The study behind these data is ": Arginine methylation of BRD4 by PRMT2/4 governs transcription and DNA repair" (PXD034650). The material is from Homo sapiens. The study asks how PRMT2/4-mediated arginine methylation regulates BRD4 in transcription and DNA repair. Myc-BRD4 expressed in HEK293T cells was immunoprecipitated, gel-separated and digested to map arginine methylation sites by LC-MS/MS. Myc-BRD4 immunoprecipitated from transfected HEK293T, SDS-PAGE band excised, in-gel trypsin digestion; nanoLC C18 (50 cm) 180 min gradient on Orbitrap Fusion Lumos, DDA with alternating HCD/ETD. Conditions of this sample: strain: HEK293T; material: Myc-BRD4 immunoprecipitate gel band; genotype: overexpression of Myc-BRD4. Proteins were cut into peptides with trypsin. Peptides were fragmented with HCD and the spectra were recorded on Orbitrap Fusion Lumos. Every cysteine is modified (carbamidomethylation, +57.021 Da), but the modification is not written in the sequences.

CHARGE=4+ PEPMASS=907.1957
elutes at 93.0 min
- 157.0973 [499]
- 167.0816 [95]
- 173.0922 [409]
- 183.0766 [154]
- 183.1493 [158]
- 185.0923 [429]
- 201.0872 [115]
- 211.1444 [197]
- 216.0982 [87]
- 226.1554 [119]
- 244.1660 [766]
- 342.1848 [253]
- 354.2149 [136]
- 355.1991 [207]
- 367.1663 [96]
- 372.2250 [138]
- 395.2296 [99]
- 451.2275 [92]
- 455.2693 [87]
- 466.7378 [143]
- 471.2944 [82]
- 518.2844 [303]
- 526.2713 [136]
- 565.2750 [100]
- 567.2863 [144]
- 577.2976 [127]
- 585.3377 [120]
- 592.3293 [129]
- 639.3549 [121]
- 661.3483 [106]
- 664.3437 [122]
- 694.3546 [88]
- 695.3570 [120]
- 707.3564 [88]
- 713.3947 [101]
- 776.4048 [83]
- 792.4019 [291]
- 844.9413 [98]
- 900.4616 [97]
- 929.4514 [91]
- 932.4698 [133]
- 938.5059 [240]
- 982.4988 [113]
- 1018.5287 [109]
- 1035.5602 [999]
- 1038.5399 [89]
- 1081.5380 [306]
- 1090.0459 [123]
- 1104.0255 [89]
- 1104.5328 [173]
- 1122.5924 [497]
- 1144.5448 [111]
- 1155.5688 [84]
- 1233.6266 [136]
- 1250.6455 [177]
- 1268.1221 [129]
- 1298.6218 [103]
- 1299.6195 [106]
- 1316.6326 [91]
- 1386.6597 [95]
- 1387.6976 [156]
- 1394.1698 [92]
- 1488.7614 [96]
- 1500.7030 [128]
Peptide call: EAPSPLMIHS(+27.99)PQMSQFQSLTHQSPPQQNVQPK 85% / anything else 15%
Formula: C157H245N45O50S2
Monoisotopic mass: 3624.7453 Da
Error: +2.3 ppm
Intensity explained: 85%
Bonds covered: 18 of 31
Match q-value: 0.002
From protein: Bromodomain-containing protein 4 (BRD4, O60885)
Position in protein: 1061-1092
Taxon: Homo sapiens
Residues the ladder does not order: E1-A2, P3-I8, H9-S10, P11-Q12, S14-Q15, F16-Q17, S18-L19, P25-Q26, P31-K32
Labelled peaks: 244.1660 [y2+], 372.2250 [y3+], 471.2944 [y4+], 585.3377 [y5+], 713.3947 [y6+], 938.5059 [y8+], 1035.5602 [y9+], 518.2844 [y9++], 1122.5924 [y10+], 1250.6455 [y11+], 1387.6976 [y12+], 694.3546 [y12++], 1488.7614 [y13+], 844.9413 [y15++], 982.4988 [y17++], 1090.0459 [y19++], 1155.5688 [y20++], 1268.1221 [y22++], 1394.1698 [y24++], 201.0872 [b2+], 1316.6326 [b12+], 226.1554 [y2-H2O+], 354.2149 [y3-H2O+], 355.1991 [y3-NH3+], 1018.5287 [y9-NH3+], 1233.6266 [y11-NH3+], 900.4616 [y16-NH3++], 1081.5380 [y19-NH3++], 183.0766 [b2-H2O+], 367.1663 [b4-H2O+], 577.2976 [b6-H2O+], 1298.6218 [b12-H2O+], 173.0922 [a2+], 157.0973 [PS-CO internal], 167.0816 [PS-H2O internal], 183.1493 [PL-CO internal], 185.0923 [PS internal], 211.1444 [PL internal], 216.0982 [SQ internal], 342.1848 [PLM internal], 395.2296 [PSPL internal], 451.2275 [PPQQ internal], 455.2693 [PLMI internal], 526.2713 [PSPLM internal], 565.2750 [PPQQN internal], 567.2863 [PQQNV internal], 592.3293 [PLMIH internal], 639.3549 [PSPLMI internal], 664.3437 [PPQQNV internal], 707.3564 [PLMIHS(+27.99) internal], 1299.6195 [b12-H2O+ 13C]